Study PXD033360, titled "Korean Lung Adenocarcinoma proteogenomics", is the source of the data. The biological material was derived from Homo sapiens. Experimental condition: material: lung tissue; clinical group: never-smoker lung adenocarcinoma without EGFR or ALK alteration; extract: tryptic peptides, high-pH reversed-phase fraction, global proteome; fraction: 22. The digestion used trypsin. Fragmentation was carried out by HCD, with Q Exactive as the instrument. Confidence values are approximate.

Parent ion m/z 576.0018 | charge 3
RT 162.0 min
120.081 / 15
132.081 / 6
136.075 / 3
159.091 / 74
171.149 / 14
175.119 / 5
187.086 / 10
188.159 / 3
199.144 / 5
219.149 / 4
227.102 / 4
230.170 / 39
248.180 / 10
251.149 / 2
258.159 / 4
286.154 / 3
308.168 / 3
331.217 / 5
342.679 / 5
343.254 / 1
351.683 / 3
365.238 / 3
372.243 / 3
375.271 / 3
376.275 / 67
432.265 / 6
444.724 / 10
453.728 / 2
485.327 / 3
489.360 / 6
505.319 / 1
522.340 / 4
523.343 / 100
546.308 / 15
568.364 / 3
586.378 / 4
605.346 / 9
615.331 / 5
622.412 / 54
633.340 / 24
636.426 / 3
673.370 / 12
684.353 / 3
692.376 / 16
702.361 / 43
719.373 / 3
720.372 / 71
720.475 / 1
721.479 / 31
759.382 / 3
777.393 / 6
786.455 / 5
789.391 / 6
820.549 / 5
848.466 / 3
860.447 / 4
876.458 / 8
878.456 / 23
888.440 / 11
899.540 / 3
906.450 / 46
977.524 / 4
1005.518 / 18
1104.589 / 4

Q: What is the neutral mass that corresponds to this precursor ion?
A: From (m/z − 1.00728) × 3 we get 1724.984 Da.

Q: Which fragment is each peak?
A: imm(F) at 120.08 | imm(W) at 159.09 | internal VV-CO at 171.15 | internal VV at 199.14 | cleaved tag at 230.17 | internal WV-CO at 258.16 | internal WV at 286.15 | b1 at 331.22 | y1 at 376.28 | b2 at 432.27 | y2 at 523.34 | b3 at 546.31 | a4 at 605.35 | b4-H2O at 615.33 | y3 at 622.41 | b4 at 633.34 | a5 at 692.38 | b5-H2O at 702.36 | b5 at 720.37 | y4 at 721.48 | y5 at 820.55 | a6 at 878.46 | b6-H2O at 888.44 | b6 at 906.45 | a7 at 977.52 | b7 at 1005.52 | b8 at 1104.59

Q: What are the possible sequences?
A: [+229.1629]-TTNSSWVVVFK[+229.1629]
Assignment confidence: 99%

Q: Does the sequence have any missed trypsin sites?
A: It has none.